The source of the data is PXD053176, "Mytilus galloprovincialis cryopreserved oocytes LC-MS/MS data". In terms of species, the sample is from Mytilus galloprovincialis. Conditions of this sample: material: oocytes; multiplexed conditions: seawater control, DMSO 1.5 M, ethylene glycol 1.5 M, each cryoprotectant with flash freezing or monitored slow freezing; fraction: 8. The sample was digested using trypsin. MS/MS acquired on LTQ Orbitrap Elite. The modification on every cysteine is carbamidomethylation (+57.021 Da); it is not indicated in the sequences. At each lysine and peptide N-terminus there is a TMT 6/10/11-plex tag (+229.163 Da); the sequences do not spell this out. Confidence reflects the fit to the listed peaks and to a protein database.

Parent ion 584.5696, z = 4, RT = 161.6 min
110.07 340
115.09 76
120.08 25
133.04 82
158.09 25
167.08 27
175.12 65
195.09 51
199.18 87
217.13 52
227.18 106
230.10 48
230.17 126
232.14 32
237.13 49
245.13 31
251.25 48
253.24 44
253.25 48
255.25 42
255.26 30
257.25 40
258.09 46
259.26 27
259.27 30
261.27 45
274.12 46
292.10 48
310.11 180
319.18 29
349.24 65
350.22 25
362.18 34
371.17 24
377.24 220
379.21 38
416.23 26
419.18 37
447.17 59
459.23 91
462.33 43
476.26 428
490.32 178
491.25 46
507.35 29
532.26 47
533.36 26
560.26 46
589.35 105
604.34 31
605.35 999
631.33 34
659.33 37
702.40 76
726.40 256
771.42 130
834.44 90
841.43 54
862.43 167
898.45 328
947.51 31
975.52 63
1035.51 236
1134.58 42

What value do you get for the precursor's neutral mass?
A neutral mass of 2334.249 Da follows from (m/z − 1.00728) × 4.

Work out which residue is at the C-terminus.
Arginine, i.e. R.

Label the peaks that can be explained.
175.12 → y1+
232.14 → y2+
379.21 → y3+
476.26 → y4+
589.35 → y5+
726.40 → y6+
841.43 → y7+
898.45 → y8+
1035.51 → y9+
1134.58 → y10+
377.24 → b1+
490.32 → b2+
605.35 → b3+
702.40 → b4+
862.43 → b5+
975.52 → b6+
158.09 → y1-NH3+
362.18 → y3-NH3+
459.23 → y4-NH3+
349.24 → a1+
462.33 → a2+
834.44 → a5+
947.51 → a6+
195.09 → internal-HG
199.18 → internal-LI-CO
217.13 → internal-PF-CO
227.18 → internal-LI
230.10 → internal-PC-CO
237.13 → internal-VH
245.13 → internal-PF
258.09 → internal-PC
274.12 → internal-CL
310.11 → internal-HGD
350.22 → internal-LVH
371.17 → internal-PCL
447.17 → internal-HGDH
110.07 → Imm-H
120.08 → Imm-F
133.04 → Imm-C(cam)
230.17 → cleaved tag

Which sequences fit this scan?
FLDPCLILVHGDHLPFGR [high, 99%]

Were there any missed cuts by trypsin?
None present.